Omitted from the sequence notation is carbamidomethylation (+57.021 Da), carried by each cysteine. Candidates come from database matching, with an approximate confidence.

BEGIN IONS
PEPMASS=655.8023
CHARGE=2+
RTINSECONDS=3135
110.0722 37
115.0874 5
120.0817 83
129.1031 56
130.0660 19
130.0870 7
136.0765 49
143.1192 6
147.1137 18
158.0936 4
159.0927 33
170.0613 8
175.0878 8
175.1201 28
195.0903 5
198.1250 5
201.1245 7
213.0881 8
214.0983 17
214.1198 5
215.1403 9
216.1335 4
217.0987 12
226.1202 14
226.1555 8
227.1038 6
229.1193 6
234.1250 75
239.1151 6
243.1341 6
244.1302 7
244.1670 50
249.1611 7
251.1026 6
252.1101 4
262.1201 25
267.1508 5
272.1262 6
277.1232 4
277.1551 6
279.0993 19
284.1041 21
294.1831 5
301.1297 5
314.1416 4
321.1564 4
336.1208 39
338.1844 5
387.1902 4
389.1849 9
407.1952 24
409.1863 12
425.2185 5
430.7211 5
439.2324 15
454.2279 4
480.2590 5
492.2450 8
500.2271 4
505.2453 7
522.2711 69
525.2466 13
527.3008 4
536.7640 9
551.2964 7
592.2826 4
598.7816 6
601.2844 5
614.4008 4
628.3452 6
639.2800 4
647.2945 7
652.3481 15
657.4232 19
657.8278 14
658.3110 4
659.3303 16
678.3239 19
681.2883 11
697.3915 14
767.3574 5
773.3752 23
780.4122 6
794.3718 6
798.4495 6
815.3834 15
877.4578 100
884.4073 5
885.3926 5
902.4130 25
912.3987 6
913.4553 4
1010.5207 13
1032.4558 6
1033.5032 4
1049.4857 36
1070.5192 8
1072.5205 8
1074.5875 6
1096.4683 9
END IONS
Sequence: NFFENHPSYR
Estimated confidence: very strong, 99%
Elemental formula: C60H79N17O17
Precursor error: +4.6 ppm
Share of listed intensity explained: 38%
Cleavages seen: 9 of 9
Taxon: Candida albicans
Neutral mass: 1309.590 Da
Residues the ladder does not order: none
Annotated peaks:
- immonium F, 120.08
- a2, 234.13
- y4, 522.27
- immonium Y, 136.08
- immonium H, 110.07
- y8, 1049.49
- y1, 175.12
- y7, 902.41
- b2, 262.12
- y6, 773.38
- y5, 659.33
- y8 2+, 525.25
- b3, 409.19
- precursor-NH3 2+, 647.29
- y4-NH3, 505.25
- y8-NH3, 1032.46
- y9 2+, 598.78
- y7-NH3, 885.39
- y2, 338.18
- y3, 425.22
- y7-H2O, 884.41
- y1-NH3, 158.09
- y6 2+, 387.19
- y2-NH3, 321.16
Further peaks fit a co-eluting peptide: YDGVPQTAAAYR (2+, m/z 656.33): b2 279.10, b3 336.12, y4 480.26, y5 551.30, y6 652.35, y8 877.46

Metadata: Material from Candida albicans was analysed. Peptides were generated by digestion with trypsin. Run on LTQ Orbitrap Elite, fragmented with HCD.